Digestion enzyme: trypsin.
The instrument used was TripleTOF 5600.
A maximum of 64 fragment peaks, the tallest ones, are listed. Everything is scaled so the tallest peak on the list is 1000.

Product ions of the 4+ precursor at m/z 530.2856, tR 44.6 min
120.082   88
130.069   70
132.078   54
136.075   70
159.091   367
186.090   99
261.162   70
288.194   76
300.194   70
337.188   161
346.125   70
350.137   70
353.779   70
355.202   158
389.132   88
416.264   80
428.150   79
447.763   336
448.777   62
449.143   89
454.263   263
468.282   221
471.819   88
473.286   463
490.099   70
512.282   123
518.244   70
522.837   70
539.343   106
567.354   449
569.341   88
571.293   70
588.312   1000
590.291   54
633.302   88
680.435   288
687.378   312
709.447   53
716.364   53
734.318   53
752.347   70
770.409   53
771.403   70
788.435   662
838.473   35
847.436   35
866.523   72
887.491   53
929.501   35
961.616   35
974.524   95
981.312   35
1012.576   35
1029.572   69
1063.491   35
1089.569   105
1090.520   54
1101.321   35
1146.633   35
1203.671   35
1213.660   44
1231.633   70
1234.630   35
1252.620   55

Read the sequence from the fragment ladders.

The neutral mass of the precursor (m/z 530.2856, 4+) is 2117.113 Da.

Starting from water plus a proton (19.018), the y series reads from the C-terminus:
y ion 416.264: +397.246 = an open gap
y ion 473.286: +57.022 = G
y ion 588.312: +115.026 = D
y ion 687.378: +99.066 = V
y ion 788.435: +101.057 = T
y ion 887.491: +99.056 = V
y ion 974.524: +87.033 = S
y ion 1089.569: +115.045 = D
y ion 1252.620: +163.051 = Y
What remains between the final y ion and the whole peptide (MH+)? 865.50 = an open gap

b series | from N-terminus | start H+ (1.007):
b ion 355.202: +354.195 = an open gap
b ion 468.282: +113.080 = L/I
b ion 567.354: +99.072 = V
b ion 680.435: +113.081 = L/I
b ion 866.523: +186.088 = W
b ion 1029.572: +163.049 = Y
b ion 1231.633: +202.061 = a mass that would fit A + M, or D + S

Combined: [354.195 Da]LVLWYDSVTVDG[397.246 Da]. These steps give only the mass of each gap. Leu and Ile weigh the same, so both are written L.

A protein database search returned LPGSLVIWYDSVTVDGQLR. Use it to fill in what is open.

LPGS accounts for the 354.195 gap (calc. 354.190).
QLR accounts for the 397.246 gap (calc. 397.244).
Its calculated mass is 2117.116 Da, and the precursor gives 2117.113.

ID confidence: high
Fragment matches: y3 at 416.264 | y4 at 473.286 | y5 at 588.312 | y6 at 687.378 | y7 at 788.435 | y8 at 887.491 | y9 at 974.524 | y10 at 1089.569 | y11 at 1252.620 | b4 at 355.202 | b5 at 468.282 | b6 at 567.354 | b7 at 680.435 | b8 at 866.523 | b9 at 1029.572 | b11 at 1231.633 | y5-NH3 at 571.293 | y7-H2O at 770.409 | y7-NH3 at 771.403 | y11-H2O at 1234.630 | b4-H2O at 337.188 | int. SLV at 300.194 | imm Y at 136.075 | imm W at 159.091